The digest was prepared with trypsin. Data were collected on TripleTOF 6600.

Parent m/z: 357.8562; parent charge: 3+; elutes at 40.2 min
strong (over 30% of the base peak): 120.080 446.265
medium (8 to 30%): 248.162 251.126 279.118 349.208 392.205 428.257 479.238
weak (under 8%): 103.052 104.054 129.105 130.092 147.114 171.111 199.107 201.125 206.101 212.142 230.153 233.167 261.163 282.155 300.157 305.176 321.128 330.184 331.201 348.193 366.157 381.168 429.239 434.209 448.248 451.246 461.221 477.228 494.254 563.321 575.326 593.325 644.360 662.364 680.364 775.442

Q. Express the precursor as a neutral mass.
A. M = (m/z − 1.00728) × 3 = 1070.547 Da.

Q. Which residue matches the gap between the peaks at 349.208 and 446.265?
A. It works out to 97.057, which fits proline (P) (residue mass 97.053).

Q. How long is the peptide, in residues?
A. 9 residues.

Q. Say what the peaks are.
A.
- 147.114: y1
- 248.162: y2
- 349.208: y3
- 446.265: y4
- 593.325: y5
- 680.364: y6
- 279.118: b2
- 392.205: b3
- 479.238: b4
- 230.153: y2-18
- 331.201: y3-18
- 428.257: y4-18
- 429.239: y4-17
- 575.326: y5-18
- 662.364: y6-18
- 775.442: y7-18
- 461.221: b4-18
- 251.126: a2
- 201.125: int. LS
- 233.167: int. FL-28
- 261.163: int. FL
- 300.157: int. PTT
- 330.184: int. FLS-18
- 348.193: int. FLS
- 104.054: immonium M
- 120.080: immonium F

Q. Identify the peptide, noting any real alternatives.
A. MFLSFPTTK
Assignment confidence: near certain, 99%
Lower-ranked matches: none found

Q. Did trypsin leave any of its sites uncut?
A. None present.